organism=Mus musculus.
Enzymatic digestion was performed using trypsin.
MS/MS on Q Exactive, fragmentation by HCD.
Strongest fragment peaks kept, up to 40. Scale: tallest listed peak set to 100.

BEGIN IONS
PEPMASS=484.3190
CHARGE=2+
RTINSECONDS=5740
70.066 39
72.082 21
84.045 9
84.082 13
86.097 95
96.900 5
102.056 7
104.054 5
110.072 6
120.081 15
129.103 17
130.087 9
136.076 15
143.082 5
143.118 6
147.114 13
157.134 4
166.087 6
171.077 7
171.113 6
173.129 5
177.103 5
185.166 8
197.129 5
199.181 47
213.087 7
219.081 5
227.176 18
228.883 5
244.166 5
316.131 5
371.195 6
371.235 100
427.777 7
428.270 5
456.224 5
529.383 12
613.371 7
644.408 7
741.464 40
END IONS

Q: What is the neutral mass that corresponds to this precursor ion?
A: Multiplying (m/z − 1.00728) by 2 gives a neutral mass of 966.623 Da.

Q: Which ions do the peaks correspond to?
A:
y1 147.11
y4 529.38
y5 644.41
y6 741.46
y6^2 371.24
y7^2 427.78
b2 227.18
y1-H2O 129.10
y1-NH3 130.09
a2 199.18
internal PD 213.09
imm(P) 70.07
imm(K-NH3) 84.08
imm(L/I) 86.10

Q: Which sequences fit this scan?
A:
1. ILPDILRK	very high

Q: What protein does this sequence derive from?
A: Cystathionine beta-synthase (Cbs, Q91WT9), residues 73 to 80.

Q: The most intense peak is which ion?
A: m/z 371.235 is identified as y6^2, representing the last 6 residues (PDILRK), charge 2+.

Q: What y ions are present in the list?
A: y1, y4, y5, y6 and y7.